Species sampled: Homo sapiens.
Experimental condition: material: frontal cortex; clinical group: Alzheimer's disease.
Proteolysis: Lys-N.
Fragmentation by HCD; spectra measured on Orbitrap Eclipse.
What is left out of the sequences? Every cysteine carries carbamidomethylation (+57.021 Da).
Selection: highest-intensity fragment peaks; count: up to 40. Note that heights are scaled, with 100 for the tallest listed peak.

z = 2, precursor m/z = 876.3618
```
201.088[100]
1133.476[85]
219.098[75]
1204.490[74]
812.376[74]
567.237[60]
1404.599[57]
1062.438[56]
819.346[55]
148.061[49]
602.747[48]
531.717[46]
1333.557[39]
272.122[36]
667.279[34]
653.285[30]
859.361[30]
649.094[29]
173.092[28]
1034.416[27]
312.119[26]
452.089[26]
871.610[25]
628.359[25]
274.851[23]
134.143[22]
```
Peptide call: [+27.9949]-KDCVCKGGEAAEAEAE (prob. 75%); else anything else (prob. 25%)
Ions assigned:
mz,ion
148.061,y1+ +E
219.098,y2+ +A
272.122,b2+ +[+27.9949]-KD
819.346,b6+
1062.438,b9+ +GGE
531.717,b9++
1133.476,b10+ +A
567.237,b10++
1204.490,b11+ +A
602.747,b11++
1333.557,b12+ +E
667.279,b12++
1404.599,b13+ +A
201.088,y2-H2O+